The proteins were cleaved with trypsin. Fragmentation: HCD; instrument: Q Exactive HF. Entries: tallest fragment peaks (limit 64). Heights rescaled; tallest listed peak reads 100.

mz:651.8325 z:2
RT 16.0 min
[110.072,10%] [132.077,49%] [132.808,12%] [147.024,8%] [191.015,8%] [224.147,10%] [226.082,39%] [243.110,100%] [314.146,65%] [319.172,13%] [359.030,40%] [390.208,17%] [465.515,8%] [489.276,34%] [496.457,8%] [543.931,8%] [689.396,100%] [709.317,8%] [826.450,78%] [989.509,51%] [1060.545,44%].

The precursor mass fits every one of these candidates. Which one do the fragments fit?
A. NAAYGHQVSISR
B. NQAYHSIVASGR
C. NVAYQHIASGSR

B = NQAYHSIVASGR.

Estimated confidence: high, 99%
Peak assignments: 319.172 [y3], 390.208 [y4], 489.276 [y5], 689.396 [y7], 826.450 [y8], 989.509 [y9], 1060.545 [y10], 243.110 [b2], 314.146 [b3], 226.082 [b2-NH3], 110.072 [imm(H)]